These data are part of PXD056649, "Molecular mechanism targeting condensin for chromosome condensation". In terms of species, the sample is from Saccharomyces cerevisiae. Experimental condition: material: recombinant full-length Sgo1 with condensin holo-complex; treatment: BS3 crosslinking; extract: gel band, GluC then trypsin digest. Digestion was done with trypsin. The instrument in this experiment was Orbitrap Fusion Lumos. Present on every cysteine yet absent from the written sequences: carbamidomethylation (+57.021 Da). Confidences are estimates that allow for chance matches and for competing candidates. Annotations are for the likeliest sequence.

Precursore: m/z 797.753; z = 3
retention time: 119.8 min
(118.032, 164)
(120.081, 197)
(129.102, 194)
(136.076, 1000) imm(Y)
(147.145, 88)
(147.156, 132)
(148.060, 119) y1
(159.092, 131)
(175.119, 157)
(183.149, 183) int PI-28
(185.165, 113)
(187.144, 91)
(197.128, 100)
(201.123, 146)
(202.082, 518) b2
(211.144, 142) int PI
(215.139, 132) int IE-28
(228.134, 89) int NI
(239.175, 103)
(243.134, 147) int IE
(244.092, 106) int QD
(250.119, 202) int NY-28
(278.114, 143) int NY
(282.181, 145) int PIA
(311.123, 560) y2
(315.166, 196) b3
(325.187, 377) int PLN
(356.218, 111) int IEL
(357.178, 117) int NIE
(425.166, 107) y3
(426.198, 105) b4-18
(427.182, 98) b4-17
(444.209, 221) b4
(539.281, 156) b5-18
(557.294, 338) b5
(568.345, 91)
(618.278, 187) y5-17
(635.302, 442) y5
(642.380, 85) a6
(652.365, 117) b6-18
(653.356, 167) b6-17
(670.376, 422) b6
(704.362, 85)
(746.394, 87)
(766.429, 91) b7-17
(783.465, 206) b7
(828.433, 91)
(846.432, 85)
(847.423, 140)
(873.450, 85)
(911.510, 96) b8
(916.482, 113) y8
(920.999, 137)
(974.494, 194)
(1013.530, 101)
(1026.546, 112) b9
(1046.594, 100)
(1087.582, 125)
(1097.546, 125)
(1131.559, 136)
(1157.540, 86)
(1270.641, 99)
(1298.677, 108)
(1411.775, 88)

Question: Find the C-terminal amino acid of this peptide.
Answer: Residue: glutamate (E).

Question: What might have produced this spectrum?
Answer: SNIELLIQDYASKPIAPLNYE, very strong